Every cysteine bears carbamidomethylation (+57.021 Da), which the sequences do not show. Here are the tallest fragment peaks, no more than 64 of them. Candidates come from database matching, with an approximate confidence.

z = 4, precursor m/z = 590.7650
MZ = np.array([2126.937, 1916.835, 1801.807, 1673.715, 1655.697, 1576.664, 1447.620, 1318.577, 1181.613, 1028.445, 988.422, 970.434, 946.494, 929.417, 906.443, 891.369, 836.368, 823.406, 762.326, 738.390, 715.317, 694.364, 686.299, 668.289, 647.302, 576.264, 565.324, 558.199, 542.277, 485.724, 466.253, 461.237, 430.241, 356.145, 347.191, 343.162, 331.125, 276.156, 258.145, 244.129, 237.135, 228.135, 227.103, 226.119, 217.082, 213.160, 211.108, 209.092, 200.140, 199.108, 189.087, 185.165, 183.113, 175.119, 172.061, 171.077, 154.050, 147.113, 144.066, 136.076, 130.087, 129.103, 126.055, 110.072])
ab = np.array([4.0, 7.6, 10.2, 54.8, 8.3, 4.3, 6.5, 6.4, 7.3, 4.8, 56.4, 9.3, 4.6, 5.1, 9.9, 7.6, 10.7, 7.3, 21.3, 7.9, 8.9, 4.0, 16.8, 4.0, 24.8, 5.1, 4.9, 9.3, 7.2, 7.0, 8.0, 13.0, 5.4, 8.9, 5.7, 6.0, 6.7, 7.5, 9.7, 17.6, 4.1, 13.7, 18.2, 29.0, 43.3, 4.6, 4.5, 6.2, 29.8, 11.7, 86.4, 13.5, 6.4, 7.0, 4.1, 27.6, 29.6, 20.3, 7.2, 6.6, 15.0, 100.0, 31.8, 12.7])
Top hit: SENLDKPEESDKPEN[Deamidated]ADNAEK 99%
Monoisotopic mass: 2359.0299 Da; Precursor mass error: +0.4 ppm; Intensity explained: 68%; Bond coverage: 17 of 20; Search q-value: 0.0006; Residues the ladder does not order: S1-E2, S10-K12
What each peak is: y1-H2O 129.103 | a2 189.087 | y9 988.422 | y15 1673.715 | b2 217.082 | int NL-CO 200.140 | y6 647.302 | y7 762.326 | y1 147.113 | int PE 227.103 | int DK 244.129 | int PEESDK 686.299 | y1-NH3 130.087 | int NL 228.135 | y4 461.237 | int PE-CO 199.108 | y16 1801.807 | y2-H2O 258.145 | int PEE 356.145 | y15-H2O 1655.697 | y8 891.369 | y17 1916.835 | y2 276.156 | b3 331.125 | y13 1447.620 | y12 1318.577 | int PE-H2O 209.092 | int NLD 343.162 | y3 347.191 | y5 576.264 | y14 1576.664 | y19-NH3 2126.937

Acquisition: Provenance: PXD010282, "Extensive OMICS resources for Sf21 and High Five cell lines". Species listed for the study: Spodoptera frugiperda and Trichoplusia ni. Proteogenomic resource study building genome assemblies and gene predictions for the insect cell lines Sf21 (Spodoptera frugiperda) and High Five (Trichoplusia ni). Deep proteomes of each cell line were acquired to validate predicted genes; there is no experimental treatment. The sample: strain: Sf21; material: cells; extract: tryptic peptides, high pH reversed-phase prefractionated; method: MaxQuant Andromeda peak list, HCD FTMS. The protease used was trypsin. Fragment peaks have been charge-reduced to 1+ wherever their charge could be determined.